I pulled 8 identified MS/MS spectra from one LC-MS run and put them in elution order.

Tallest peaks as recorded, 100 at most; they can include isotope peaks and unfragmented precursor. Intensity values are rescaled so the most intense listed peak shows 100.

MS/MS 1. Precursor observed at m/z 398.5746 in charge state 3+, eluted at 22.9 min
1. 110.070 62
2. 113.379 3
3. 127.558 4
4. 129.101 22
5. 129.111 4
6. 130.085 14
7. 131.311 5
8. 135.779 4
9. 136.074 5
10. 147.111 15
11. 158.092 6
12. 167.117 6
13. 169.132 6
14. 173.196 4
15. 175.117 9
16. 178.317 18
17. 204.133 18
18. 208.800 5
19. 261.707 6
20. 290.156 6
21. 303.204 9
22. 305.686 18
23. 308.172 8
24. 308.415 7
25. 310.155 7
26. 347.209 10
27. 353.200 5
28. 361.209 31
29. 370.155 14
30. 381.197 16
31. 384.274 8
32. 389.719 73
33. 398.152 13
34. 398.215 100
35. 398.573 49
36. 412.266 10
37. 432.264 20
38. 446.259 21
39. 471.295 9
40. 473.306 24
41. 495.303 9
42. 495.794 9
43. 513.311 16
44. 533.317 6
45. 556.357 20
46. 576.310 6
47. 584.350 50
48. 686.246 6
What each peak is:
- 147.111: y1 +K
- 204.133: y2 +G
- 303.204: y3 +V
- 473.306: y5 +GI
- 305.686: y6^2 +H
- 412.266: b4
- 513.311: b5 +T
- 584.350: b6 +A
- 361.209: b7^2 +H
- 389.719: b8^2 +G
- 446.259: b9^2 +I
- 495.794: b10^2 +V
- 129.101: y1-H2O
- 130.085: y1-NH3
- 495.303: b5-H2O
- 129.111: a1
- 556.357: a6
- 398.573: precursor^3
- 308.172: HGI internal
- 110.070: imm(H)
Call: RGVVTAHGIVGK [0.99]
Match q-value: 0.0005

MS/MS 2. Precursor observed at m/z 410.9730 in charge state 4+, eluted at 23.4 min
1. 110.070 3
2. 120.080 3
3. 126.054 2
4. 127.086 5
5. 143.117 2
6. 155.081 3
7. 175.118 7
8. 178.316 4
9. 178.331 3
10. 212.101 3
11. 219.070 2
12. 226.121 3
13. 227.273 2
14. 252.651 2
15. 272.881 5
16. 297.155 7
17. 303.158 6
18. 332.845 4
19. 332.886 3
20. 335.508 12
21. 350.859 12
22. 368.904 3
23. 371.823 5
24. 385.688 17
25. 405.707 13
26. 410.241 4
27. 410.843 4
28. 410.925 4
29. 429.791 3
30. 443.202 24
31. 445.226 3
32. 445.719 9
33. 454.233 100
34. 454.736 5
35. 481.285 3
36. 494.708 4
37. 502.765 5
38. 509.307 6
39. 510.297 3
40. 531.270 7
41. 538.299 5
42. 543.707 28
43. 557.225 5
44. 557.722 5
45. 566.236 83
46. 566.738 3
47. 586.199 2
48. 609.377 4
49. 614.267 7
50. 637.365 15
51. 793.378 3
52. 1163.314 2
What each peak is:
- 175.118: y1 +R
- 405.707: y9^2
- 454.233: y10^2 +P
- 303.158: y10^3
- 335.508: y11^3 +P
- 531.270: y12^2 +G
- 509.307: b6
- 637.365: b8 +AG
- 793.378: y9-NH3
- 445.719: y10-NH3^2
- 127.086: GP-CO internal
- 155.081: GP internal
- 212.101: PGG internal
- 297.155: PAGA internal
- 410.241: PAGAL internal
- 110.070: imm(H)
- 454.736: y10^2 iso1
Call: VPAGALAGPPGGGGGGHRR [0.90]
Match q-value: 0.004

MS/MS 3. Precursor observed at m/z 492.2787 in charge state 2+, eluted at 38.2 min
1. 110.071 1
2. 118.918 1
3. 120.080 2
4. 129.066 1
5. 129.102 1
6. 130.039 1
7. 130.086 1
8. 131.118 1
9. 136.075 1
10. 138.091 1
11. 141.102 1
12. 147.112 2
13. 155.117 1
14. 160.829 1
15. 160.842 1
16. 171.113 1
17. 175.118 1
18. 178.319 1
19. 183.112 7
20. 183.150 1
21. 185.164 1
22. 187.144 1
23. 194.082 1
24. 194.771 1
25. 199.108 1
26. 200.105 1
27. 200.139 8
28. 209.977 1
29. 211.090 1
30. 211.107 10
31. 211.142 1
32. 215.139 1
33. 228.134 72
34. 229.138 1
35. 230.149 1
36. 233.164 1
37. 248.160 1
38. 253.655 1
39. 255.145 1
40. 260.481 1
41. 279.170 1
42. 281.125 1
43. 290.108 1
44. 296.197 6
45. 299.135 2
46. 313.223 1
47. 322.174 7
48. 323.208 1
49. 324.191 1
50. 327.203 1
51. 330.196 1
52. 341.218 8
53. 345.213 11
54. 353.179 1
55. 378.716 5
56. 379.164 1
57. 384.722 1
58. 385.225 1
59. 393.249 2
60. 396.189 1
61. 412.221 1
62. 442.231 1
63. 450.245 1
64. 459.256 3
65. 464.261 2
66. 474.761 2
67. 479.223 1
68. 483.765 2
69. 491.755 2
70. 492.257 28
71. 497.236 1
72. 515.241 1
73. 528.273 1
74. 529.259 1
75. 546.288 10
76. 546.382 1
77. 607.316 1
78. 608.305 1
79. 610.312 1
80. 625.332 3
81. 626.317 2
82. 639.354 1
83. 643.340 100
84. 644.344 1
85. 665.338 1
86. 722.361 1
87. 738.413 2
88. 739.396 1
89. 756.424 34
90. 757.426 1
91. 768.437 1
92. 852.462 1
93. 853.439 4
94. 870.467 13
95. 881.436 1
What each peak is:
- 147.112: y1 +K
- 248.160: y2 +T
- 345.213: y3 +P
- 459.256: y4 +N
- 546.288: y5 +S
- 643.340: y6 +P
- 322.174: y6^2
- 756.424: y7 +L
- 378.716: y7^2
- 870.467: y8 +N
- 228.134: b2 +LN
- 341.218: b3 +L
- 129.102: y1-H2O
- 130.086: y1-NH3
- 230.149: y2-H2O
- 327.203: y3-H2O
- 442.231: y4-NH3
- 528.273: y5-H2O
- 529.259: y5-NH3
- 625.332: y6-H2O
- 626.317: y6-NH3
- 738.413: y7-H2O
- 739.396: y7-NH3
- 852.462: y8-H2O
- 853.439: y8-NH3
- 211.107: b2-NH3
- 323.208: b3-H2O
- 324.191: b3-NH3
- 200.139: a2
- 313.223: a3
- 483.765: precursor-NH3^2
- 171.113: PT-CO internal
- 183.150: LP-CO internal
- 199.108: PT internal
- 211.142: LP internal
- 281.125: PSN-H2O internal
- 299.135: PSN internal
- 396.189: PSNP internal
- 412.221: NLPS internal
- 497.236: PSNPT internal
- 229.138: b2 iso1
- 644.344: y6 iso1
- 757.426: y7 iso1
Call: LNLPSNPTK [0.99]
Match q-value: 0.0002

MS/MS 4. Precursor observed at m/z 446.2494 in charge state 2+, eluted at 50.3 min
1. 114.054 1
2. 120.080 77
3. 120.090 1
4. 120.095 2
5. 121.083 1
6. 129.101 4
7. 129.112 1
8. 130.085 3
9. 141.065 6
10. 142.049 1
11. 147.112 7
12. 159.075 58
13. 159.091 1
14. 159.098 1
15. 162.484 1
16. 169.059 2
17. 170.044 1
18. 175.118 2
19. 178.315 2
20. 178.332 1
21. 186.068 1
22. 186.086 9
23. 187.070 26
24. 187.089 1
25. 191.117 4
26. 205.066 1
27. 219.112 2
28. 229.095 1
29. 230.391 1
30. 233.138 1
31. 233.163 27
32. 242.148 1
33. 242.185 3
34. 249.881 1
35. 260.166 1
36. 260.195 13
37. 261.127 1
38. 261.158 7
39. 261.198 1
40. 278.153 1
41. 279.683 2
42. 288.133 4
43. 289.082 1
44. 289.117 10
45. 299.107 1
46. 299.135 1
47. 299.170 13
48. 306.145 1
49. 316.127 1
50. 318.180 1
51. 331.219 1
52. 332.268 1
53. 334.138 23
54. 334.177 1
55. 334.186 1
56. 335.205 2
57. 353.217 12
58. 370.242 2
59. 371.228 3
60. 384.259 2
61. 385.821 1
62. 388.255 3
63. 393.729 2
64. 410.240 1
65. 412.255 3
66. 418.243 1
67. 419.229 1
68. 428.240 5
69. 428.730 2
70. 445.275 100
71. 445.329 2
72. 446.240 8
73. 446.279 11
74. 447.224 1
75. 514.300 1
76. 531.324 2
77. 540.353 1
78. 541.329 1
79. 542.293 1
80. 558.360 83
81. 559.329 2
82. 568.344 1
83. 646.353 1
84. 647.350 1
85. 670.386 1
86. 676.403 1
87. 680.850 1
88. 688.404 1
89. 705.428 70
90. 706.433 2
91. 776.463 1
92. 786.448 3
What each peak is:
- 147.112: y1 +K
- 260.195: y2 +L
- 388.255: y3 +Q
- 558.360: y5 +IG
- 279.683: y5^2
- 705.428: y6 +F
- 353.217: y6^2
- 776.463: y7 +A
- 187.070: b2 +DA
- 334.138: b3 +F
- 129.101: y1-H2O
- 130.085: y1-NH3
- 242.185: y2-H2O
- 370.242: y3-H2O
- 371.228: y3-NH3
- 541.329: y5-NH3
- 688.404: y6-NH3
- 169.059: b2-H2O
- 316.127: b3-H2O
- 159.075: a2
- 306.145: a3
- 186.086: GQ internal
- 191.117: AF-CO internal
- 219.112: AF internal
- 233.163: FI-CO internal
- 242.148: QL internal
- 261.158: FI internal
- 299.170: IGQ internal
- 318.180: FIG internal
- 412.255: IGQL internal
- 446.240: FIGQ internal
- 120.080: imm(F)
- 121.083: imm(F) iso1
- 187.089: GQ internal iso1
- 261.198: y2 iso1
- 706.433: y6 iso1
Call: DAFIGQLK [0.99]
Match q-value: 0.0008

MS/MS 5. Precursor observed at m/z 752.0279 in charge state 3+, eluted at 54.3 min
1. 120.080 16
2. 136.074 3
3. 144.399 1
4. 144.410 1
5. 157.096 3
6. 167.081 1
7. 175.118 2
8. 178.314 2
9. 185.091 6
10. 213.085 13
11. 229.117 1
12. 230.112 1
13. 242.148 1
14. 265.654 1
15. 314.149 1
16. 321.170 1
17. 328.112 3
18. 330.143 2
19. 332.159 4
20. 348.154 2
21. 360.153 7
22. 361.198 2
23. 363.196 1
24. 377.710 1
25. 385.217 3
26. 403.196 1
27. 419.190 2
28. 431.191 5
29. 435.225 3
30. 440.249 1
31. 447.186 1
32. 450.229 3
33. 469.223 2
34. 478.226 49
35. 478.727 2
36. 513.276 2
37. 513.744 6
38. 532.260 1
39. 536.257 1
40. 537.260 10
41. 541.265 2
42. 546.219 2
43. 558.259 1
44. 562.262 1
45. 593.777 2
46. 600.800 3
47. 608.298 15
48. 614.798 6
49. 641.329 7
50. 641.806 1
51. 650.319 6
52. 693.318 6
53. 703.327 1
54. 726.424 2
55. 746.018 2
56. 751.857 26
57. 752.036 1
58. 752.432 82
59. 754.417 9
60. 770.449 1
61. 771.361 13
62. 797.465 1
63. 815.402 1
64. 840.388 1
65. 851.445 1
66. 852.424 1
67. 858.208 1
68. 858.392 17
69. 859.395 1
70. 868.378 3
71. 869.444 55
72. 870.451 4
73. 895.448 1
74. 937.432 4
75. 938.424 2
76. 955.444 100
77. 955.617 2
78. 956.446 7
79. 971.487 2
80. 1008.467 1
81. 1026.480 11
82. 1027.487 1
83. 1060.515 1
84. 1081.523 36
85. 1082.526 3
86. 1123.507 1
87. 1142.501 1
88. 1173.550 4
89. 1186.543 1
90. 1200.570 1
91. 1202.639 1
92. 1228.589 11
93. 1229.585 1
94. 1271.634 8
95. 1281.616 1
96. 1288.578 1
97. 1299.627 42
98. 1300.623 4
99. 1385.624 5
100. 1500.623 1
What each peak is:
- 175.118: y1 +R
- 363.196: y3 +TS
- 450.229: y4 +S
- 537.260: y5 +S
- 608.298: y6 +A
- 771.361: y7 +Y
- 858.392: y8 +S
- 955.444: y9 +P
- 478.226: y9^2
- 1026.480: y10 +A
- 513.744: y10^2
- 1173.550: y11 +F
- 1288.578: y12 +D
- 1385.624: y13 +P
- 693.318: y13^2
- 385.217: b3 +RLD
- 513.276: b4 +Q
- 641.329: b5 +Q
- 321.170: b5^2
- 754.417: b6 +L
- 377.710: b6^2
- 869.444: b7 +D
- 435.225: b7^2
- 1081.523: b9 +PD
- 541.265: b9^2
- 1228.589: b10 +F
- 614.798: b10^2
- 1299.627: b11 +A
- 650.319: b11^2
- 840.388: y8-H2O
- 937.432: y9-H2O
- 938.424: y9-NH3
- 469.223: y9-H2O^2
- 1008.467: y10-H2O
- 852.424: b7-NH3
- 532.260: b9-H2O^2
- 1281.616: b11-H2O
- 641.806: b11-NH3^2
- 726.424: a6
- 1271.634: a11
- 746.018: precursor-H2O^3
- 157.096: PS-CO internal
- 167.081: PS-H2O internal
- 185.091: PS internal
- 213.085: DP internal
- 229.117: LD internal
- 242.148: QL internal
- 328.112: DPD internal
- 330.143: PSY-H2O internal
- 348.154: PSY internal
- 360.153: PDF internal
- 403.196: FAPS internal
- 419.190: APSY internal
- 431.191: PDFA internal
- 120.080: imm(F)
- 136.074: imm(Y)
- 478.727: y9^2 iso1
- 859.395: y8 iso1
- 870.451: b7 iso1
- 956.446: y9 iso1
- 1027.487: y10 iso1
- 1082.526: b9 iso1
- 1229.585: b10 iso1
- 1300.623: b11 iso1
Call: RLDQQLDPDFAPSYASSTSR [0.99]
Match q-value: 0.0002

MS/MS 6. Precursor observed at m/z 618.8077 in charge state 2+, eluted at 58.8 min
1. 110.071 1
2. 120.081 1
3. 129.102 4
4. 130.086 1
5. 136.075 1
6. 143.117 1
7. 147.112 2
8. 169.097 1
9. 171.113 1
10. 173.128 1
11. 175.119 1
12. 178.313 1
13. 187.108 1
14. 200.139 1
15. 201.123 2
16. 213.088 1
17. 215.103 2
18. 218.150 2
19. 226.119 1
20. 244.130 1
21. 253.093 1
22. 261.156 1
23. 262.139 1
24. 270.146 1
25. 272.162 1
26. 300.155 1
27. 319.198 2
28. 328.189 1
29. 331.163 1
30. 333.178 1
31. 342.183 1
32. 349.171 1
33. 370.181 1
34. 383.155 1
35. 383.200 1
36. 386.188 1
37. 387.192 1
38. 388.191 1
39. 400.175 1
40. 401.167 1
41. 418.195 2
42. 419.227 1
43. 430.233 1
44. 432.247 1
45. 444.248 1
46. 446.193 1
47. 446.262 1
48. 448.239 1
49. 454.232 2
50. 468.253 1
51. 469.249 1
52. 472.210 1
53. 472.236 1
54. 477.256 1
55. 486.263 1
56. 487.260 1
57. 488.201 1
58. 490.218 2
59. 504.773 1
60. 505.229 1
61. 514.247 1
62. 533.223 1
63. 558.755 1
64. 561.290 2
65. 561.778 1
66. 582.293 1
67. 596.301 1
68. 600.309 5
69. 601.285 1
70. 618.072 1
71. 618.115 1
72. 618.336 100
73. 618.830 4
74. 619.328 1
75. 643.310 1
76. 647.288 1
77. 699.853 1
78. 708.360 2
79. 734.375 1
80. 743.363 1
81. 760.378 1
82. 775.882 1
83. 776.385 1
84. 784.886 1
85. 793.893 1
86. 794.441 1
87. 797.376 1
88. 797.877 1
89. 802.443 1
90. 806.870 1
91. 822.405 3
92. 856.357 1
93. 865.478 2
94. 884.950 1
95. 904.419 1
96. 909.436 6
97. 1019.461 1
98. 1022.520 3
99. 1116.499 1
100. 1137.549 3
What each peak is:
- 147.112: y1 +K
- 218.150: y2 +A
- 333.178: y3 +D
- 432.247: y4 +V
- 561.290: y5 +E
- 708.360: y6 +F
- 822.405: y7 +N
- 909.436: y8 +S
- 1022.520: y9 +L
- 1137.549: y10 +D
- 215.103: b2 +VD
- 328.189: b3 +L
- 1019.461: b9
- 129.102: y1-H2O
- 130.086: y1-NH3
- 200.139: y2-H2O
- 201.123: y2-NH3
- 187.108: a2
- 120.081: imm(F)
Call: VDLSNFEVDAK [0.99]
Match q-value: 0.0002

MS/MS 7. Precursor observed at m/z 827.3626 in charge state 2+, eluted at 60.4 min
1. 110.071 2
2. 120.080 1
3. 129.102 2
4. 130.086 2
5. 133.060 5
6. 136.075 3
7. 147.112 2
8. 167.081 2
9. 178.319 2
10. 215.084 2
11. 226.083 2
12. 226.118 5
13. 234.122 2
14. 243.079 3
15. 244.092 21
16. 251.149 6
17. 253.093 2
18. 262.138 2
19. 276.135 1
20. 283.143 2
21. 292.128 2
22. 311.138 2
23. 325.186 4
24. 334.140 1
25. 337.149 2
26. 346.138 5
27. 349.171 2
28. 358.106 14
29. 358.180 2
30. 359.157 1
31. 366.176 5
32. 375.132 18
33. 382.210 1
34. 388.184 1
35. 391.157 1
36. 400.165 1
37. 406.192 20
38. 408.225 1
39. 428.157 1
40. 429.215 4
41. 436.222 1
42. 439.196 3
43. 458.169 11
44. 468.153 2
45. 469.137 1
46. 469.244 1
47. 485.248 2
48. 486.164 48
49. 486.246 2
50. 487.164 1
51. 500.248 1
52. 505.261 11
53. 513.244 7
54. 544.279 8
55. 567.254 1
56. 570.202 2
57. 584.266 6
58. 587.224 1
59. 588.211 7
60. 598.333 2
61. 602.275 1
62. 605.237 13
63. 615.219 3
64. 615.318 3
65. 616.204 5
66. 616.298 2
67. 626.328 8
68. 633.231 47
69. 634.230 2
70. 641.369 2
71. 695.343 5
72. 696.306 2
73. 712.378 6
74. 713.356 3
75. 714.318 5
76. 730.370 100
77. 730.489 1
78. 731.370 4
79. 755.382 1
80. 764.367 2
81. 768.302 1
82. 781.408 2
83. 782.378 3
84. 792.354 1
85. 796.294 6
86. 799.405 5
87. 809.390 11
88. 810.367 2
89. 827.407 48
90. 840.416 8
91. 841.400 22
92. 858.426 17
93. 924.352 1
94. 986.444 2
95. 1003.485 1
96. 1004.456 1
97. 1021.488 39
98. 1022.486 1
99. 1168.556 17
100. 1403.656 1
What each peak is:
- 147.112: y1 +K
- 262.138: y2 +D
- 349.171: y3 +S
- 406.192: y4 +G
- 505.261: y5 +V
- 730.370: y7 +PQ
- 858.426: y8 +Q
- 1021.488: y9 +Y
- 1168.556: y10 +F
- 243.079: b2 +[Gln->pyro-Glu]-QM
- 358.106: b3 +D
- 486.164: b4 +Q
- 633.231: b5 +F
- 796.294: b6 +Y
- 924.352: b7 +Q
- 129.102: y1-H2O
- 130.086: y1-NH3
- 388.184: y4-H2O
- 840.416: y8-H2O
- 841.400: y8-NH3
- 1003.485: y9-H2O
- 1004.456: y9-NH3
- 468.153: b4-H2O
- 469.137: b4-NH3
- 615.219: b5-H2O
- 616.204: b5-NH3
- 215.084: a2
- 458.169: a4
- 605.237: a5
- 768.302: a6
- 226.118: QP internal
- 244.092: DQ internal
- 276.135: QF internal
- 283.143: FY-CO internal
- 292.128: YQ internal
- 311.138: FY internal
- 325.186: PQV internal
- 359.157: VGSD internal
- 375.132: MDQ internal
- 382.210: PQVG internal
- 391.157: DQF internal
- 439.196: QFY internal
- 567.254: QFYQ internal
- 584.266: PQVGSD internal
- 120.080: imm(F)
- 136.075: imm(Y)
- 487.164: b4 iso1
- 634.230: b5 iso1
- 731.370: y7 iso1
- 1022.486: y9 iso1
Call: [Gln->pyro-Glu]-QMDQFYQPQVGSDK [0.99]
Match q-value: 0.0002
Protein's organism: Rhodotorula toruloides

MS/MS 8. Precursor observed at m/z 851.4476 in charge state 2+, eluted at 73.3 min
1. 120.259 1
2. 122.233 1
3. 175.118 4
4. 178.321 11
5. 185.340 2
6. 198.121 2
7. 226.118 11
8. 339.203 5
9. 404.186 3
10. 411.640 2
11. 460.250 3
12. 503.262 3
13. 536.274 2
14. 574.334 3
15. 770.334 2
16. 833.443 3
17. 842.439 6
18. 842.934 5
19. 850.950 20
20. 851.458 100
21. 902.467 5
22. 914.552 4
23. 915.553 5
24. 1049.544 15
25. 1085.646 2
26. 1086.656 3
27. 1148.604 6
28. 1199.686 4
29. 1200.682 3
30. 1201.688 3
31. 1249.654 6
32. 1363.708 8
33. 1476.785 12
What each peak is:
- 175.118: y1 +R
- 404.186: y3 +ND
- 503.262: y4 +V
- 902.467: y8
- 1049.544: y9 +F
- 1148.604: y10 +V
- 1249.654: y11 +T
- 1363.708: y12 +N
- 1476.785: y13 +L
- 226.118: b2 +PQ
- 339.203: b3 +L
- 536.274: b5-H2O
- 198.121: a2
- 842.439: precursor-H2O^2
- 842.934: precursor-H2O^2 iso1
Call: PQLNTVFSQLAVNDR [0.99]
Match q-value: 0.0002
Protein's organism: Rhodotorula toruloides

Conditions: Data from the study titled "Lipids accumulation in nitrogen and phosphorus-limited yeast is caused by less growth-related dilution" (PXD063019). Species in the dataset: Yarrowia lipolytica and Rhodotorula toruloides. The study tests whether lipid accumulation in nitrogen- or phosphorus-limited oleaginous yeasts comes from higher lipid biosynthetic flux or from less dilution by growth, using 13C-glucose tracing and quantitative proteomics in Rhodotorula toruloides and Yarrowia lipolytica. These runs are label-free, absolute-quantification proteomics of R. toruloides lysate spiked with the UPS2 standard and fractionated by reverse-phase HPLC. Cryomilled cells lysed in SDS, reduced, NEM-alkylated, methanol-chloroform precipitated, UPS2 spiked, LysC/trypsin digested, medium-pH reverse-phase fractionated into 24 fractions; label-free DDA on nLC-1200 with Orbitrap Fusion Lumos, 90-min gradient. Proteins were proteolysed with trypsin. The experiment used HCD for fragmentation.